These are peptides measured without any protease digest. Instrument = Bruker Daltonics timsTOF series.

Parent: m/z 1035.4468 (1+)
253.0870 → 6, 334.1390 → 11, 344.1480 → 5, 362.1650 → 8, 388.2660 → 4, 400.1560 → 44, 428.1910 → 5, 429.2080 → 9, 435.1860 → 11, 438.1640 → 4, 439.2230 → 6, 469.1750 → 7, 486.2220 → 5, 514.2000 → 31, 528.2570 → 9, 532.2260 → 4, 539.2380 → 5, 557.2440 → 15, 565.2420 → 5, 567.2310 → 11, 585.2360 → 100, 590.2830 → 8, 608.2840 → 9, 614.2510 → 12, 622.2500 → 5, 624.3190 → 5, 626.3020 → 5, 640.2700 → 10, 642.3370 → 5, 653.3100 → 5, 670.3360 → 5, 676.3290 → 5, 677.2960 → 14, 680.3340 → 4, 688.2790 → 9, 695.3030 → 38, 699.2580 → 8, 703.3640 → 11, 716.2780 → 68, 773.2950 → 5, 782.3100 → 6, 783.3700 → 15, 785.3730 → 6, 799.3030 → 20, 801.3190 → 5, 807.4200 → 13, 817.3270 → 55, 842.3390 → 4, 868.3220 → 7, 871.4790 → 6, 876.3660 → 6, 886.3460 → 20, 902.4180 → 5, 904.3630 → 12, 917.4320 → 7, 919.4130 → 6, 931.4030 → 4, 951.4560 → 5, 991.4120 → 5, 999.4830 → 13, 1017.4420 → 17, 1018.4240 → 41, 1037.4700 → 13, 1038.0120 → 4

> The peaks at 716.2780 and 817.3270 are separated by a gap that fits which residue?
The step is 101.0490; threonine (T) has residue mass 101.0477 and matches it.

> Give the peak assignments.
ion	m/z
b2	253.0870
b3	400.1560
b4	514.2000
a5	557.2440
b5-H2O	567.2310
b5	585.2360
a6	688.2790
b6-NH3	699.2580
b6	716.2780
y7	783.3700
b7-H2O	799.3030
b7	817.3270
a8	876.3660
b8-H2O	886.3460
y8-H2O	902.4180
b8	904.3630
precursor-H2O	1017.4420
precursor-NH3	1018.4240

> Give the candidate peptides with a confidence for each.
DHFNAMTSL (confidence 99%)

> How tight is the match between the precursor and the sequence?
Taking 1035.4564 as the calculated m/z, the error equals -9.3 ppm.